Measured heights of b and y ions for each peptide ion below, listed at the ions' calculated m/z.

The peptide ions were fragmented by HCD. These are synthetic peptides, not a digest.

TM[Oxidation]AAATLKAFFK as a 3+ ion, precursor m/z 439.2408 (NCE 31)
534.316=10000 <y10++>,
294.181=7598 <y2+>,
512.287=7300 <y4+>,
147.113=6899 <y1+>,
640.382=4900 <y5+>,
498.797=4500 <y9++>,
463.279=3999 <y8++>,
249.090=3401 <b2+>,
854.513=3101 <y7+>,
925.551=2800 <y8+>,
441.250=2700 <y3+>,
427.760=2400 <y7++>,
753.466=2400 <y6+>,
607.834=1899 <y11++>,
996.588=1200 <y9+>,
320.127=1100 <b3+>,
320.694=1000 <y5++>,
391.165=800 <b4+>,
377.237=700 <y6++>,
462.202=600 <b5+>,
563.249=300 <b6+>,
438.236=200 <b9++>,
511.771=200 <b10++>,
676.333=200 <b7+>,
875.466=200 <b9+>,
1067.625=200 <y10+>,
1022.534=100 <b10+>

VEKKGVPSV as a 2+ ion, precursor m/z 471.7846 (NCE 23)
302.171=10000 <y3+>,
641.398=9302 <b6+>,
714.451=8398 <y7+>,
413.245=6401 <b8++>,
422.250=6299 <y8++>,
229.118=5200 <b2+>,
357.729=2700 <y7++>,
843.493=2300 <y8+>,
369.729=1801 <b7++>,
586.356=1500 <y6+>,
825.483=1400 <b8+>,
205.118=1100 <y2+>,
738.451=800 <b7+>,
485.308=700 <b4+>,
542.330=700 <b5+>,
357.213=200 <b3+>,
401.239=200 <y4+>,
458.261=200 <y5+>

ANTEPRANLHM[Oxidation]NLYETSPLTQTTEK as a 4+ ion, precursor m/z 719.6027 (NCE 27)
459.251=10000 <y8++>,
917.494=8901 <y8+>,
707.357=5400 <y6+>,
885.915=5000 <b15++>,
886.425=5000 <y15++>,
739.862=4399 <b13++>,
740.369=3799 <b7+>,
821.394=3101 <b14++>,
820.441=2400 <y7+>,
979.955=2400 <b17++>,
936.439=1600 <b16++>,
683.320=1200 <b12++>,
502.767=1100 <y9++>,
1004.526=1000 <y9+>,
606.309=900 <y5+>,
478.251=800 <y4+>,
854.411=800 <b8+>,
1105.573=800 <y10+>,
186.087=600 <b2+>,
626.299=500 <b11++>,
147.113=400 <y1+>,
484.251=400 <b9++>,
1104.554=400 <b10+>,
276.155=300 <y2+>,
354.182=300 <y6++>,
377.203=300 <y3+>,
493.577=300 <b13+++>,
590.946=300 <b15+++>,
624.628=300 <b16+++>,
967.496=300 <b9+>,
416.178=200 <b4+>,
552.781=200 <b10++>,
669.331=200 <b6+>,
757.367=200 <b20+++>,
1085.023=200 <b19++>,
287.135=100 <b3+>,
410.724=100 <y7++>,
553.290=100 <y10++>,
1234.616=100 <y11+>

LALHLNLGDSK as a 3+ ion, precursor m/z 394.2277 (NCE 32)
234.145=10000 <y2+>,
442.235=5601 <y8++>,
746.404=3000 <y7+>,
633.320=2500 <y6+>,
406.193=2400 <y4+>,
147.113=2000 <y1+>,
435.271=1500 <b4+>,
519.277=1500 <y5+>,
185.128=1200 <b2+>,
349.172=800 <y3+>,
534.296=700 <y10++>,
662.398=700 <b6+>,
883.463=700 <y8+>,
498.777=600 <y9++>,
548.355=300 <b5+>,
331.703=100 <b6++>

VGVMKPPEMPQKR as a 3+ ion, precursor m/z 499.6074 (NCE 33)
491.761=10000 <y8++>,
982.514=6299 <y8+>,
699.373=3101 <y12++>,
528.325=3000 <y4+>,
555.808=1600 <y9++>,
885.461=1600 <y7+>,
157.097=1400 <b2+>,
264.666=1200 <y4++>,
443.234=1200 <y7++>,
659.366=900 <y5+>,
621.328=800 <y10++>,
175.119=700 <y1+>,
256.166=700 <b3+>,
330.187=700 <y5++>,
838.449=700 <b8+>,
670.862=500 <y11++>,
431.272=300 <y3+>,
303.214=200 <y2+>,
1110.609=200 <y9+>,
515.301=100 <b5+>,
969.490=100 <b9+>

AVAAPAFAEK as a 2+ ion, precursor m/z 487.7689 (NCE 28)
804.425=10000 <y8+>,
662.351=7100 <y6+>,
171.113=3999 <b2+>,
242.150=3101 <b3+>,
733.388=2300 <y7+>,
331.679=2000 <y6++>,
313.187=600 <b4+>,
347.193=500 <y3+>,
494.261=500 <y4+>,
565.298=300 <y5+>,
367.198=200 <y7++>,
147.113=100 <y1+>,
276.155=100 <y2+>

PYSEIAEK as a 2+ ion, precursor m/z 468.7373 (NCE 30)
676.351=10000 <y6+>,
839.415=7998 <y7+>,
347.193=2900 <y3+>,
261.123=2200 <b2+>,
147.113=1899 <y1+>,
276.155=1500 <y2+>,
460.277=1500 <y4+>,
477.198=1300 <b4+>,
589.319=800 <y5+>,
348.155=600 <b3+>,
590.282=600 <b5+>,
661.319=400 <b6+>,
790.362=200 <b7+>

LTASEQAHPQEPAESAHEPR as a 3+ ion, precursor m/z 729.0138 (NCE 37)
1347.629=10000 <y12+>,
272.172=6001 <y2+>,
993.475=5400 <y9+>,
985.951=2500 <y18++>,
215.139=2300 <b2+>,
696.342=2000 <y6+>,
950.433=1899 <y17++>,
674.318=1700 <y12++>,
1122.517=1300 <y10+>,
742.847=1100 <y13++>,
538.273=1000 <y4+>,
1036.475=1000 <y19++>,
825.385=900 <y7+>,
497.241=800 <y9++>,
1250.576=700 <y11+>,
401.214=600 <y3+>,
609.310=600 <y5+>,
896.422=600 <y8+>,
175.119=500 <y1+>,
1484.688=500 <y13+>,
269.640=400 <y4++>,
778.366=400 <y14++>,
906.917=400 <y16++>,
348.675=300 <y6++>,
842.395=300 <y15++>,
1192.559=300 <b11+>,
838.405=200 <b8+>,
413.196=100 <y7++>,
448.715=100 <y8++>,
596.783=100 <b11++>

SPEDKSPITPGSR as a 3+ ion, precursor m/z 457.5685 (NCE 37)
416.225=10000 <y4+>,
517.273=3201 <y5+>,
208.616=2300 <y4++>,
319.172=2000 <y3+>,
175.119=1400 <y1+>,
185.092=1400 <b2+>,
727.410=1200 <y7+>,
644.289=1100 <b6+>,
557.257=900 <b5+>,
259.140=600 <y5++>,
371.174=600 <b7++>,
429.162=600 <b4+>,
814.442=600 <y8+>,
630.357=500 <y6+>,
314.135=400 <b3+>,
262.151=300 <y2+>,
642.333=300 <y12++>,
741.341=200 <b7+>,
279.132=100 <b5++>,
854.425=100 <b8+>

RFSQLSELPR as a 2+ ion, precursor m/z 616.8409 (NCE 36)
848.426=10000 <b7+>,
385.256=4199 <y3+>,
1076.573=3899 <y9+>,
961.510=3799 <b8+>,
175.119=3701 <y1+>,
929.505=3501 <y8+>,
272.172=2800 <y2+>,
714.414=1300 <y6+>,
601.330=1200 <y5+>,
719.383=1100 <b6+>,
519.267=1000 <b4+>,
632.352=1000 <b5+>,
1058.563=1000 <b9+>,
842.473=900 <y7+>,
360.195=400 <b6++>,
391.209=400 <b3+>,
514.298=400 <y4+>,
304.177=300 <b2+>,
316.679=200 <b5++>

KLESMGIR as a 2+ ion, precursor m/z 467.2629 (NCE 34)
692.340=10000 <y6+>,
805.424=8123 <y7+>,
563.297=4270 <y5+>,
175.119=2083 <y1+>,
242.186=834 <b2+>,
345.224=834 <y3+>,
476.265=834 <y4+>,
458.261=625 <b4+>,
371.229=312 <b3+>,
288.203=208 <y2+>,
646.323=104 <b6+>,
759.407=104 <b7+>

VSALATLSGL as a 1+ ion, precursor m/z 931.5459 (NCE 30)
371.229=10000 <b4+>,
276.155=9189 <y3+>,
543.314=9189 <b6+>,
258.145=7568 <b3+>,
442.266=5405 <b5+>,
656.398=4324 <b7+>,
490.287=3784 <y5+>,
389.239=2974 <y4+>,
800.451=2162 <b9+>,
132.102=1892 <y1+>,
561.324=1892 <y6+>,
187.108=1621 <b2+>,
674.408=1351 <y7+>,
743.430=1351 <b8+>

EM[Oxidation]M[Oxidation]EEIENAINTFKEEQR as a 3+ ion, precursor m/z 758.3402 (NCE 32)
739.865=10000 <y12++>,
1051.517=9785 <y8+>,
796.407=9570 <y13++>,
277.085=7959 <b2+>,
860.929=6128 <y14++>,
675.344=5483 <y11++>,
303.178=5161 <y2+>,
561.263=4731 <y4+>,
689.358=4409 <y5+>,
836.426=4087 <y6+>,
937.474=3765 <y7+>,
925.450=3655 <y15++>,
1164.601=3118 <y9+>,
526.262=3010 <y8++>,
618.323=2903 <y10++>,
582.804=2581 <y9++>,
998.968=2581 <y16++>,
432.220=2366 <y3+>,
175.119=1613 <y1+>,
1235.638=1398 <y10+>,
469.241=1290 <y7++>,
1349.681=1290 <y11+>,
1478.723=753 <y12+>,
345.182=645 <y5++>,
418.717=645 <y6++>,
424.121=645 <b3+>,
682.206=538 <b5+>,
795.290=538 <b6+>,
553.163=430 <b4+>,
924.333=323 <b7+>,
1109.413=323 <b9+>,
1591.807=107 <y13+>

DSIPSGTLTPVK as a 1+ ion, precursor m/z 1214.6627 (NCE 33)
343.234=10000 <y3+>,
899.520=8901 <y9+>,
444.282=6201 <y4+>,
147.113=1500 <y1+>,
872.436=1300 <b9+>,
1099.636=1300 <y11+>,
715.435=1200 <y7+>,
658.413=1100 <y6+>,
557.366=900 <y5+>,
658.304=900 <b7+>,
771.388=800 <b8+>,
246.181=600 <y2+>,
316.150=500 <b3+>,
413.203=300 <b4+>,
802.467=300 <y8+>,
1012.604=300 <y10+>